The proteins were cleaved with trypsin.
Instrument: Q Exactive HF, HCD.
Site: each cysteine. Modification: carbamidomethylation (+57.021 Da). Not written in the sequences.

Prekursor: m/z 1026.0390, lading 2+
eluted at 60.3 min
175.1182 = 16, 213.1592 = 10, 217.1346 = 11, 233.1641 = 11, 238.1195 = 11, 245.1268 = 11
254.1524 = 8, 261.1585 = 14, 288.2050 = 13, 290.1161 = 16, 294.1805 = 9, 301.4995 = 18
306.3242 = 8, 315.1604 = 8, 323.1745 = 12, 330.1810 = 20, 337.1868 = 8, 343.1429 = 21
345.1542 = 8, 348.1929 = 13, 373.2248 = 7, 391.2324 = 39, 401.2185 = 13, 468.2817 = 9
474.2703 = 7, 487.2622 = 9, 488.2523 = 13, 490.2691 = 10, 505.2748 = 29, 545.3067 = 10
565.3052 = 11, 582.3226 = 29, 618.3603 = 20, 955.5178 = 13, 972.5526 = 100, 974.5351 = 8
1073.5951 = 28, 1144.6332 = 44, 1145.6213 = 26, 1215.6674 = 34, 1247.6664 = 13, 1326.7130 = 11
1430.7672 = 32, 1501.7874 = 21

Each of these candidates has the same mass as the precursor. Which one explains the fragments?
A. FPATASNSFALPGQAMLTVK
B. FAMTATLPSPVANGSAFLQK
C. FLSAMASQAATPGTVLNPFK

C fits best. Matches among the b and y ions: 2 for A, 0 for B and 12 for C.

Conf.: 99%
Fragment ions:
ion	m/z
VL internal	213.16
PF-CO internal	217.13
a2	233.16
PF internal	245.13
b2	261.16
SAM internal	290.12
y2	294.18
b3-H2O	330.18
b3	348.19
y3-H2O	373.22
y3	391.23
b4-H2O	401.22
PGTVL internal	468.28
y4-H2O	487.26
y4-NH3	488.25
y4	505.27
PGTVLN internal	582.32
y5	618.36
y9-NH3	955.52
y9	972.55
y10	1073.60
y11	1144.63
y12	1215.67
y13-NH3	1326.71
y14	1430.77
y15	1501.79